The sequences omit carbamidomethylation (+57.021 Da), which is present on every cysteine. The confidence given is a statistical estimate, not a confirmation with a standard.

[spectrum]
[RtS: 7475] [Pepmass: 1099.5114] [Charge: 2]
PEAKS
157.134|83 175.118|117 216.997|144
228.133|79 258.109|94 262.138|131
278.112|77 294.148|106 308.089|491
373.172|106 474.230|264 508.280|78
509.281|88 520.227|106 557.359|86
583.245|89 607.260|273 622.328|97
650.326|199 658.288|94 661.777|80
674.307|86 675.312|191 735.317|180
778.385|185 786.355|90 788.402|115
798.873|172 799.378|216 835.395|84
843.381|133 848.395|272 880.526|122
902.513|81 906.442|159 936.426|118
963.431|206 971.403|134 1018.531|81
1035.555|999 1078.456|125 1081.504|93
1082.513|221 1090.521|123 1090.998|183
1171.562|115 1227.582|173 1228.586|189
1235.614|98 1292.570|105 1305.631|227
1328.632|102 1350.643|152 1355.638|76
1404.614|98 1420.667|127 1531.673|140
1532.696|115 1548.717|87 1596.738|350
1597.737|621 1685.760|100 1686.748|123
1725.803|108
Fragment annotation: 157.13 [a2]; 262.14 [y2]; 373.17 [y3-H2O]; 520.23 [y4]; 607.26 [y5]; 622.33 [a6]; 650.33 [b6]; 735.32 [y6]; 778.39 [b7]; 843.38 [y14++]; 848.40 [y7]; 906.44 [b8]; 963.43 [y8]; 1078.46 [y9]; 1090.52 [prec-H2O++]; 1091.00 [prec-NH3++]; 1235.61 [b11]; 1292.57 [y11]; 1350.64 [b12]; 1420.67 [y12]; 1531.67 [y13-NH3]; 1548.72 [y13]; 1685.76 [y14]
ID: ALQEAHQQTLDDLQSEEDK (prob. 99%)
Share of listed intensity explained: 33%; Cleavages seen: 11 of 18; Precursor neutral mass: 2197.008 Da; Residues whose order the peaks leave open: A1-A5, T9-L10, D18-K19

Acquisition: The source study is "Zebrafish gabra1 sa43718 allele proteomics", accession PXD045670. The specimen is from Danio rerio. Sample details: material: whole brain homogenate. Proteins were cut into peptides with trypsin. Note that the instrument was Q Exactive.